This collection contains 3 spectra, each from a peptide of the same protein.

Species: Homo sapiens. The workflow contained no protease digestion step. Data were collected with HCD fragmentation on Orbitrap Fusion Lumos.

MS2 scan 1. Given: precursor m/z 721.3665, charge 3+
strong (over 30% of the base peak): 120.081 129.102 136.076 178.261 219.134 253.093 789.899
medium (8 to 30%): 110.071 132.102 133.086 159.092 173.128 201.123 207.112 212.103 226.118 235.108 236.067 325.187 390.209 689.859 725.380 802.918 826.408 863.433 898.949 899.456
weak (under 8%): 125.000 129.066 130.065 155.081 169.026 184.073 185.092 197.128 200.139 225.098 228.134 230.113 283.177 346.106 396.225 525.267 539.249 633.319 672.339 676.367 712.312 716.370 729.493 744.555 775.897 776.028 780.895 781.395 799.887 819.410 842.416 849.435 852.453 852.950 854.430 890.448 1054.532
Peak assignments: 120.081 [F immonium]; 253.093 [b2]; 219.134 [y2]; 789.899 [b14++]; 212.103 [int(PN)]; 863.433 [b15++]; 899.456 [b16++ M+1]; 132.102 [y1]; 325.187 [int(PNL)]; 110.071 [H immonium]; 235.108 [int(FS)]; 898.949 [b16++]; 689.859 [b12++]; 725.380 [b13++]; 207.112 [int(FS-CO)]; 201.123 [y2-H2O]; 1054.532 [b9]; 225.098 [a2]; 228.134 [int(NL)]; 781.395 [b14-H2O++ M+1]; 854.430 [b15-H2O++]; 200.139 [int(NL-CO)]; 780.895 [b14-H2O++]; 716.370 [b13-H2O++]; 672.339 [int(PNLAEF)]; 633.319 [b11++]; 396.225 [int(PNLA)]; 525.267 [int(PNLAE)]
Potential peptides:
* DHPTFNKITPNLAEFAFSL (prob. 99%)

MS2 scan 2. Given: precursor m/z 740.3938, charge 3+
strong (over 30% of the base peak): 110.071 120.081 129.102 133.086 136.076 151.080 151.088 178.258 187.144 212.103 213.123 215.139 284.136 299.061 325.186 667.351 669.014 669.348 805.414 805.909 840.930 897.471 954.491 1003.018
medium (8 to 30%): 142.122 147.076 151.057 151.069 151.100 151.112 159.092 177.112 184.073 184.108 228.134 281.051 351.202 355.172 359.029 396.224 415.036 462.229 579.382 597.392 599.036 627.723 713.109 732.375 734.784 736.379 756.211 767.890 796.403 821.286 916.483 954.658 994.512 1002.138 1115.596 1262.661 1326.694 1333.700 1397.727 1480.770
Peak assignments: 840.930 [y14++]; 669.348 [y17+++ M+1]; 1003.018 [y17++]; 187.144 [a2]; 897.471 [y15++]; 136.076 [Y immonium]; 110.071 [H immonium]; 215.139 [b2]; 325.186 [int(PNL)]; 669.014 [y17+++]; 805.909 [y13++ M+1]; 284.136 [y2]; 120.081 [F immonium]; 954.491 [y16++]; 805.414 [y13++]; 667.351 [y11++]; 1115.596 [y9]; 1262.661 [y10]; 147.076 [y1]; 1333.700 [y11]; 355.172 [y3]; 732.375 [y12-NH3++]; 396.224 [int(PNLA)]; 796.403 [y13-H2O++]; 994.512 [y17-NH3++]; 1480.770 [y12]
Potential peptides:
* ITPNLAEFAFSLYRQLAHQ (prob. 99%)

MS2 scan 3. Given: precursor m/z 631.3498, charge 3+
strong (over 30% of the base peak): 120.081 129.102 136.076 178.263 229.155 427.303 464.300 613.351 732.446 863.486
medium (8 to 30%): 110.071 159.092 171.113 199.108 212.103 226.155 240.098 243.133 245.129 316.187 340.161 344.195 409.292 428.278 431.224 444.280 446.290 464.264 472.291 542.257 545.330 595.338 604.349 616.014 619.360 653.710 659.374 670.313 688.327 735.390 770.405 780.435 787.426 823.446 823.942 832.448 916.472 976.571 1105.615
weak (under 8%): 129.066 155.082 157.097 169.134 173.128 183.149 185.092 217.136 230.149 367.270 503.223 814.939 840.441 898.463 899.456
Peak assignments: 863.486 [b7]; 229.155 [y2]; 732.446 [b6]; 120.081 [F immonium]; 976.571 [b8]; 619.360 [b5]; 316.187 [y3]; 832.448 [b14++]; 659.374 [y6]; 431.224 [int(NTKS)]; 545.330 [y5]; 823.942 [b14-NH3++]; 344.195 [int(PFV)]; 916.472 [y8]; 1105.615 [b9]; 770.405 [y7-NH3]; 444.280 [y4]; 735.390 [int(PFVFLM)]; 604.349 [int(PFVFL)]; 472.291 [b4]; 245.129 [int(PF)]; 243.133 [int(IE)]; 823.446 [b14-H2O++]; 787.426 [y7]; 226.155 [b2]; 185.092 [int(SP)]; 230.149 [int(TK)]; 157.097 [int(SP-CO)]; 898.463 [y8-H2O]
Potential peptides:
* KPFVFLMIEQNTKSPL (prob. 99%)

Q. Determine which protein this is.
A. Alpha-1-antitrypsin (SERPINA1, P01009).

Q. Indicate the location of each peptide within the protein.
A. DHPTFNKITPNLAEFAFSL (43-61), ITPNLAEFAFSLYRQLAHQ (50-68), KPFVFLMIEQNTKSPL (392-407).

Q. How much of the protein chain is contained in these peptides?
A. Covered residues: 42/418 (10%).